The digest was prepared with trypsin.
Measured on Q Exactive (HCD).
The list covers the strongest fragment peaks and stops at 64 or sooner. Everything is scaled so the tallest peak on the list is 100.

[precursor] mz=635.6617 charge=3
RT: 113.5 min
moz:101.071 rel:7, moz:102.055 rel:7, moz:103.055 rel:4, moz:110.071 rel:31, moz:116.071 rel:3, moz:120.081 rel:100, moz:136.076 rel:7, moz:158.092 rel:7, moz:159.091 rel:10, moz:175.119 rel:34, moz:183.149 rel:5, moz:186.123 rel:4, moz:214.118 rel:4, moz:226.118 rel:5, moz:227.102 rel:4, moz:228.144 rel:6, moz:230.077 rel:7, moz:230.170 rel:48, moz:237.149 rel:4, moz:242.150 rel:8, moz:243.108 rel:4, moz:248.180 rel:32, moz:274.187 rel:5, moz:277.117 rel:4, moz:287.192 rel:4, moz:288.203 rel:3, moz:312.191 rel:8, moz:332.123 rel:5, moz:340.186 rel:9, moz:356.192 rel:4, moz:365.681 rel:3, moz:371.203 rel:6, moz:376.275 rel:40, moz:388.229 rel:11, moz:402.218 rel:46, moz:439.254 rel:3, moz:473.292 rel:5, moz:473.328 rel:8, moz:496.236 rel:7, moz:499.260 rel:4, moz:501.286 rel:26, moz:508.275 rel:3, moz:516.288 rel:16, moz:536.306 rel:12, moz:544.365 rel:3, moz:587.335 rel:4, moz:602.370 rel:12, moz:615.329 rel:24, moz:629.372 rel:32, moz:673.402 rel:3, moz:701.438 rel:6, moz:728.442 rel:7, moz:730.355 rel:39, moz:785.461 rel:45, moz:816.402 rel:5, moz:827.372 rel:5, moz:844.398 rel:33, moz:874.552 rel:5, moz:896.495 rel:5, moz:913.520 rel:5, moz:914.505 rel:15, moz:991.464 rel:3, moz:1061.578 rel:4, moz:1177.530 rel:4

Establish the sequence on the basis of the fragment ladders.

The neutral mass is 1903.963 Da for the 3+ precursor at m/z 635.6617.

y series, C-terminal residue first, counted from water plus a proton (19.018):
y1 175.119: +156.101 = R
y2 274.187: +99.068 = V
y3 388.229: +114.042 = N
y4 516.288: +128.059 = Q
y5 629.372: +113.084 = L/I
y6 728.442: +99.070 = V
y7 785.461: +57.019 = G
y8 914.505: +129.044 = perhaps E
y9 1061.578: +147.073 = F
Taking the last y ion from MH+ leaves 843.39 = residues left unassigned

b series (read from the N-terminus; start 1.007, a proton):
b1 287.192: +286.185 = G with the terminal +229.16
b2 402.218: +115.026 = D
b3 501.286: +99.068 = V
b4 615.329: +114.043 = N
b5 730.355: +115.026 = D
b6 844.398: +114.043 = N
b7 991.464: +147.066 = F
b ion 1177.530: +186.066 = perhaps W, or A + D, or E + G (order unknown)

Result: [TMT6plex]-GDVNDNF<129.044>GVLQNVR, incomplete where a mass is shown. L is written for L/I.

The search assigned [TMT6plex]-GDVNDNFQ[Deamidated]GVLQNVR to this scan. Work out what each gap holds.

The gap of 129.044 is Q[Deamidated], calculated 129.043.
Peptide mass: 1903.959 Da (calculated).

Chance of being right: 0.98
Peak assignments: 101.071 Imm-Q, 120.081 Imm-F, 158.092 y1-NH3+, 175.119 y1+, 186.123 internal VN-CO, 214.118 internal VN, 230.077 internal ND, 230.170 cleaved tag, 242.150 internal LQ, 243.108 internal QN, 274.187 y2+, 277.117 internal FQ[Deamidated], 287.192 b1+, 356.192 internal LQN, 371.203 y3-NH3+, 388.229 y3+, 402.218 b2+, 473.292 a3+, 499.260 y4-NH3+, 501.286 b3+, 516.288 y4+, 587.335 a4+, 615.329 b4+, 629.372 y5+, 728.442 y6+, 730.355 b5+, 785.461 y7+, 816.402 a6+, 827.372 b6-NH3+, 844.398 b6+, 914.505 y8+, 991.464 b7+, 1061.578 y9+, 1177.530 b9+